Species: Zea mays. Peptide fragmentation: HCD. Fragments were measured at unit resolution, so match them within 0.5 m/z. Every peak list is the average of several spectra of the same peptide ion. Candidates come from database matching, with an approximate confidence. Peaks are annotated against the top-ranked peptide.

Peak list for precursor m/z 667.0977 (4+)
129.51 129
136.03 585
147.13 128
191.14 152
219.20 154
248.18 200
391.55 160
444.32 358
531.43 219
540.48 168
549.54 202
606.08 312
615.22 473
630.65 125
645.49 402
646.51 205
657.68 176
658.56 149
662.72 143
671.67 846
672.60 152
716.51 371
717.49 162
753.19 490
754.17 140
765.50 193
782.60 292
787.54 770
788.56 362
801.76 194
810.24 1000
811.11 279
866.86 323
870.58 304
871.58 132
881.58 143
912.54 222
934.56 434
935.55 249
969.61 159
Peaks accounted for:
* 147.13 = y1
* 248.18 = y2
* 444.32 = y4
* 531.43 = y5
* 645.49 = y6
* 716.51 = y7
* 787.54 = y8
* 934.56 = y9
* 782.60 = b7
* 881.58 = b8
* 549.54 = b10^2
* 615.22 = b11^2
* 671.67 = b12^2
* 753.19 = b13^2
* 810.24 = b14^2
* 866.86 = b15^2
* 765.50 = b7-17
* 540.48 = b14^3 or b10-18^2
* 136.03 = Imm-Y
* 646.51 = y6+i
* 717.49 = y7+i
* 788.56 = y8+i
* 935.55 = y9+i
Peptide: KRPTIGEVESMLYNIM[Oxidation]AANSPVTK [secure, 99%]
Chemical formula: C115H193N31O37S2
Explained intensity: 74%
Cleavages seen: 15 of 23